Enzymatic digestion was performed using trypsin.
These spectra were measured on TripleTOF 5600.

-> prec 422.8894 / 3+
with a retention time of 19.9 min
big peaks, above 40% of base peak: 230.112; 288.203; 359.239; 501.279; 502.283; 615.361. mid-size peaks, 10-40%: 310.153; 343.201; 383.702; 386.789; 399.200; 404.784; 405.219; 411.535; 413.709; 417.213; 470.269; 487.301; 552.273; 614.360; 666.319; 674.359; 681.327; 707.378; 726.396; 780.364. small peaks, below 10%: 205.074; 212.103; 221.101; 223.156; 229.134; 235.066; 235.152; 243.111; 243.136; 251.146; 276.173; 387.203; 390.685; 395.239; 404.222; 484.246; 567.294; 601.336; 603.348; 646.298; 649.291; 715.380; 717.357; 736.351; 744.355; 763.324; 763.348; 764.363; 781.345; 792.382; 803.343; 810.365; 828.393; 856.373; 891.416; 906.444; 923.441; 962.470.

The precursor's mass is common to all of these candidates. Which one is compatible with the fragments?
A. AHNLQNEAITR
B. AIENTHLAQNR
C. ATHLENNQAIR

C; ATHLENNQAIR.

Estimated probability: 99%
Annotation: y2 = 288.203 | b3 = 310.153 | y3 = 359.239 | b7^2 = 390.685 | b4-H2O = 405.219 | y7-H2O^2 = 413.709 | prec-NH3^3 = 417.213 | y4-NH3 = 470.269 | y4 = 487.301 | b5 = 552.273 | y5 = 601.336 | b6-NH3 = 649.291 | b6 = 666.319 | y6 = 715.380 | b7-NH3 = 763.348 | b7 = 780.364